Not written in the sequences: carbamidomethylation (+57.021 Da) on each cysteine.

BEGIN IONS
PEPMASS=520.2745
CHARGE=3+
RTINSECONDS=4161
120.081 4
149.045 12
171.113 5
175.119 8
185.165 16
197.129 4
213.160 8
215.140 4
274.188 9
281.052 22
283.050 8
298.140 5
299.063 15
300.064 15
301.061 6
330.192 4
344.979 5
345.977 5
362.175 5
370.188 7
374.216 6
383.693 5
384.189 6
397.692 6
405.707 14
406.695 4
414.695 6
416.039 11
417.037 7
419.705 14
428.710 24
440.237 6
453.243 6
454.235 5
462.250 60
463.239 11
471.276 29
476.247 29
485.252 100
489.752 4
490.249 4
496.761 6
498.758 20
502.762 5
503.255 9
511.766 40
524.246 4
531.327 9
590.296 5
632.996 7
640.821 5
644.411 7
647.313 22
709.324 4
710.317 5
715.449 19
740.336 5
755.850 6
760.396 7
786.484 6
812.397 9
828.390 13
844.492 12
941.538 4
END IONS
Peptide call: VAVLAESELGSEAQR - 0.99
Mods: none
Chemical formula: C65H111N19O25
Explained intensity: 22%
Backbone bonds with an ion: 7 of 14
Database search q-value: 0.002
Precursor neutral mass: 1557.802 Da
Ion assignments:
ion	m/z
b2	171.113
y1	175.119
y3	374.216
y4-H2O	485.252
y4	503.255
y5	590.296
y6	647.313
y7	760.396

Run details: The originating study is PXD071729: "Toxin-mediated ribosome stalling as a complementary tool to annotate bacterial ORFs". Source organism: Mycobacterium tuberculosis H37Rv. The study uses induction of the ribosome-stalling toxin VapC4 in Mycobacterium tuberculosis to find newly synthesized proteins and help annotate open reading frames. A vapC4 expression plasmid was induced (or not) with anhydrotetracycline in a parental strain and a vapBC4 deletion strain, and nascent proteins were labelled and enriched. Protein digestion was performed with trypsin. The instrument was Orbitrap Eclipse.